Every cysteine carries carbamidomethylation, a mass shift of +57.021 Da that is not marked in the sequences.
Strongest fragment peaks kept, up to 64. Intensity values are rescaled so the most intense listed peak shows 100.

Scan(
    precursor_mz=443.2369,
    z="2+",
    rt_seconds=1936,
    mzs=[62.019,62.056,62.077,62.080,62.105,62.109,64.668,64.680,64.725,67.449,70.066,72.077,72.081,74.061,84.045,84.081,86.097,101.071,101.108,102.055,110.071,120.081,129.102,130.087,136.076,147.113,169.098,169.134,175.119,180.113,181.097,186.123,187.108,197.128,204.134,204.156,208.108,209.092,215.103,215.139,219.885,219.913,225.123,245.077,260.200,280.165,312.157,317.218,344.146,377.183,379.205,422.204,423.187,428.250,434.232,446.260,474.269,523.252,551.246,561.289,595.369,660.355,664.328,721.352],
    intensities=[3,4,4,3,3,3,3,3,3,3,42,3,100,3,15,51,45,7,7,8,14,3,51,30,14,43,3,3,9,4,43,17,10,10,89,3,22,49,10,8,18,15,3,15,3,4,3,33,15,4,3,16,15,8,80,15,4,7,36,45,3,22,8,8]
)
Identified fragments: 72.08 [Imm-V]; 204.13 [y2]; 434.23 [precursor-H2O++]; 129.10 [y1-H2O]; 84.08 [Imm-K-NH3]; 209.09 [b2-NH3]; 86.10 [Imm-L/I]; 561.29 [y5]; 147.11 [y1]; 70.07 [Imm-P]; 551.25 [b5-H2O]; 317.22 [y3]; 130.09 [y1-NH3]; 660.36 [y6]; 208.11 [b2-H2O]; 186.12 [y2-H2O]; 422.20 [b4-H2O]; 245.08 [internal DE]; 84.05 [Imm-E-H2O]; 423.19 [b4-NH3]; 344.15 [internal VDE]; 446.26 [y4]; 215.10 [internal VD]; 187.11 [y2-NH3]; 197.13 [internal PV]; 664.33 [b6-H2O]; 102.06 [Imm-E]; 428.25 [y4-H2O]; 721.35 [b7-H2O]; 101.07 [a1]; 101.11 [Imm-K]; 169.13 [internal PV-CO]; 312.16 [internal PVD]; 379.21 [y7++]
Peptide call: QPVDEIGK, 99%
PTMs: none | Theoretical neutral mass: 884.4603 Da | Source protein: Cysteine desulfurase, mitochondrial (Nfs1, Q9VKD3) | Position in protein: 218-225 | Taxon: Drosophila melanogaster | Order taken from the database: none

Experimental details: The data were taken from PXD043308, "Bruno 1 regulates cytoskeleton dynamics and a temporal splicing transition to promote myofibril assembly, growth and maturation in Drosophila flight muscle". The sample analysed here came from Drosophila melanogaster. Proteins were digested with trypsin. Peptides were fragmented with HCD and the spectra were recorded on Q Exactive HF.